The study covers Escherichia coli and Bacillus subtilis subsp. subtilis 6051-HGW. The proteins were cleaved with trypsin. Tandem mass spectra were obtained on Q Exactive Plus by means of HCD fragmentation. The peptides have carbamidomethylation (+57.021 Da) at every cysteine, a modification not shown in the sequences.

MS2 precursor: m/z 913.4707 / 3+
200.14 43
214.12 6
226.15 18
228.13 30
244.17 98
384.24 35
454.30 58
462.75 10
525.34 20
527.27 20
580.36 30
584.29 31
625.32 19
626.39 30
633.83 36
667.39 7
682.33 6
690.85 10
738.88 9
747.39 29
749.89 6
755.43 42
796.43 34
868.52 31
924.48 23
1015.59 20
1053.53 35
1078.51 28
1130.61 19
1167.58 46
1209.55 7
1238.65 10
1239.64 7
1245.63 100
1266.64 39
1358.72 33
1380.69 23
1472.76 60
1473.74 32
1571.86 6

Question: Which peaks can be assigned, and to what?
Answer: 200.14 [a2] | 214.12 [NV internal] | 226.15 [y2-H2O] | 228.13 [b2] | 244.17 [y2] | 384.24 [b3] | 454.30 [y4] | 462.75 [b8++] | 525.34 [y5] | 527.27 [b9++] | 580.36 [b5] | 584.29 [b10++] | 625.32 [b11-NH3++] | 626.39 [y6] | 633.83 [b11++] | 667.39 [b6] | 682.33 [b12-NH3++] | 690.85 [b12++] | 738.88 [b13-NH3++] | 747.39 [b13++] | 755.43 [y7] | 796.43 [b7] | 868.52 [y8] | 924.48 [b8] | 1015.59 [y9] | 1053.53 [b9] | 1130.61 [y10] | 1167.58 [b10] | 1238.65 [a11] | 1245.63 [y11] | 1266.64 [b11] | 1358.72 [y12] | 1380.69 [b12] | 1472.76 [y13]

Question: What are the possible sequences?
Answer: NIRPVSEQENVNIDDFLETAPIPK [99%]

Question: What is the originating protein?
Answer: 3'-5' exoribonuclease YhaM (yhaM, O07521, Bacillus subtilis), residues 86 to 109.

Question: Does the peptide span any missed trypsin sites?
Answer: Zero.